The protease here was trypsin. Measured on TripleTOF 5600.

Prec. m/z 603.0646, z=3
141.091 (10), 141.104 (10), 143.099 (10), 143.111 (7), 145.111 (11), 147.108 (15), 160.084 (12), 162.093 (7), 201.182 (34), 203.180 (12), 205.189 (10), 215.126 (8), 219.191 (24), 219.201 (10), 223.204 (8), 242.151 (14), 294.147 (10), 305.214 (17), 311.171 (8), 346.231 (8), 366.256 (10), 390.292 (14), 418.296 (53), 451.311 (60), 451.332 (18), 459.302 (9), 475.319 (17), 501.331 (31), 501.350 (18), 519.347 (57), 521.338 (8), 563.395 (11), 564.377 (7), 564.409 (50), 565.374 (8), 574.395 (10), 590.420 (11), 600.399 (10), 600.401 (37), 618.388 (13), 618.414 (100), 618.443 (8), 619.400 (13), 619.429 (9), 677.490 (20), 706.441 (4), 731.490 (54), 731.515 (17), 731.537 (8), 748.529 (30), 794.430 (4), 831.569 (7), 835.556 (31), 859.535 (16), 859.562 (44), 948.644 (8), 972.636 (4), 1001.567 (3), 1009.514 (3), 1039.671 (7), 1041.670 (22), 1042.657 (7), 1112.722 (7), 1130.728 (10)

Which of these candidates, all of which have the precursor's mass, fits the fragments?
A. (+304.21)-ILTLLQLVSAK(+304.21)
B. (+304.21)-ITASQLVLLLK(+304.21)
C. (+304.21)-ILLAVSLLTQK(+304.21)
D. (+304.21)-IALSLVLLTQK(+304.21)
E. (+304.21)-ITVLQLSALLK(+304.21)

E.

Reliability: secure, 99%
Annotation:
451.31,y1
564.41,y2
677.49,y3
748.53,y4
835.56,y5
948.64,y6
418.30,b1
519.35,b2
618.41,b3
731.49,b4
859.56,b5
972.64,b6
1130.73,b8
366.26,y4-NH3 2+
501.33,b2-H2O
600.40,b3-H2O
1041.67,b7-H2O
1042.66,b7-NH3
590.42,a3
831.57,a5
242.15,int LQ
305.21,intact tag